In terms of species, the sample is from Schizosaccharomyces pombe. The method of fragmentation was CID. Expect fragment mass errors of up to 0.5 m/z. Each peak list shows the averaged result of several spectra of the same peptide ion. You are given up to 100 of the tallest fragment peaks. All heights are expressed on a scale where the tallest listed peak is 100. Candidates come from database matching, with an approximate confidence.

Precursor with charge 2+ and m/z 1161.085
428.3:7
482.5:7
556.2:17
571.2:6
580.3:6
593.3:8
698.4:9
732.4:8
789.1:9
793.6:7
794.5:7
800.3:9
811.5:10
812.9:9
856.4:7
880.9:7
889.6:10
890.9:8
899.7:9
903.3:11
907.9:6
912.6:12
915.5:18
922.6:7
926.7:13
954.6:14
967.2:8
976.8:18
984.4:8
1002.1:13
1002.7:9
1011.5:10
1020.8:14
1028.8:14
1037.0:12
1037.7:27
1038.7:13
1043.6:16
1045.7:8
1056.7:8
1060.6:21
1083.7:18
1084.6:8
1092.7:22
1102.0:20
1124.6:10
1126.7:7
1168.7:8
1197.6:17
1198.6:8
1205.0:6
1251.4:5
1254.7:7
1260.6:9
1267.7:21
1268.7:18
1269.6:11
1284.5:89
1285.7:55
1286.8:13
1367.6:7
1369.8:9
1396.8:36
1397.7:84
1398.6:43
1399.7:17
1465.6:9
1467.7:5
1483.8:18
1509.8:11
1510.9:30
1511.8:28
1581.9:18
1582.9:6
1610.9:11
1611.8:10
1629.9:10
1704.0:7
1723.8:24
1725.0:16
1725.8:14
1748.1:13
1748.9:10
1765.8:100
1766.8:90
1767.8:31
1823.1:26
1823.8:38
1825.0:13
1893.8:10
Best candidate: LQDAQPSAIISNRDTLVESYT
Certainty: very strong, 99%
Formula: C99H161N27O37 | Share of listed intensity explained: 55% | Cleavages seen: 13 of 20 | Protein: Eukaryotic translation initiation factor 6 (tif6, O94476) | Residues the ladder does not order: L1-A4, P6-S7, R13-D14, S19-T21
Annotation:
ion	m/z
b4	428.3
b5	556.2
y5-H2O	580.3
b8-H2O	793.6
b8	811.5
b18++	976.8
b10	1037.7
b10 13C	1038.7
y9	1083.7
y9 13C	1084.6
b11	1124.6
y10	1197.6
y10 13C	1198.6
y11-NH3	1267.7
y11-NH3 13C	1268.7
y11	1284.5
y11 13C	1285.7
y12	1397.7
y12 13C	1398.6
b14	1509.8
y13	1510.9
y13 13C	1511.8
y14	1581.9
b15	1610.9
b15 13C	1611.8
b16	1723.8
b16 13C	1725.0
y16	1765.8
y16 13C	1766.8
b17	1823.1
y17	1893.8